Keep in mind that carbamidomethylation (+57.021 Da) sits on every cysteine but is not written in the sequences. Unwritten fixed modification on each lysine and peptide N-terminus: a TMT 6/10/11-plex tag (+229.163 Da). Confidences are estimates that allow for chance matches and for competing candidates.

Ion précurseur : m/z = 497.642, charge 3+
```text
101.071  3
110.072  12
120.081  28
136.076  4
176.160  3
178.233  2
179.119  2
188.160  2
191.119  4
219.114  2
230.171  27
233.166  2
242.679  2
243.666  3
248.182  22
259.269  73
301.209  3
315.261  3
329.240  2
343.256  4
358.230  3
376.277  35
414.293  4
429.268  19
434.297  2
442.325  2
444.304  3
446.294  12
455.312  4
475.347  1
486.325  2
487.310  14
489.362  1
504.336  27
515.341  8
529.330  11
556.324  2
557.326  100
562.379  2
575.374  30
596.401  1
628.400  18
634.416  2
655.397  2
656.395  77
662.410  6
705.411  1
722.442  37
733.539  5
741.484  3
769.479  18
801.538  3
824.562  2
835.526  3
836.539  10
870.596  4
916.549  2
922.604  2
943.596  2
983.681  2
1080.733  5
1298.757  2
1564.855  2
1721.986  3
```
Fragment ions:
376.277	y1
504.336	y2
575.374	y3
722.442	y4
835.526	y5
301.209	b1
358.230	b2
429.268	b3
557.326	b4
656.395	b5
769.479	b6
916.549	b7
486.325	y2-H2O
487.310	y2-NH3
705.411	y4-NH3
529.330	a4
628.400	a5
741.484	a6
191.119	int(FA-CO)
219.114	int(FA)
101.071	Imm-Q
120.081	Imm-F
230.171	tag ion
Best candidate: AGAQVIFAQK
How sure: 0.99
Other contenders: n/a
PTMs: only the fixed ones
Formula: C63[13C]8H117N15[15N]2O17
Calculated mass: 1489.9022 Da
Matched intensity: 67%
Bonds covered: 9 of 9
Organism: Bacillus subtilis

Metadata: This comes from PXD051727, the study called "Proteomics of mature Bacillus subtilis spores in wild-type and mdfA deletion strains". The sample comes from Bacillus subtilis PY79. Sample details: strain: PY79; material: mature spores; extract: high pH reversed-phase peptide fraction; fraction: 7. The protease here was trypsin. Instrument for these spectra: Orbitrap Fusion.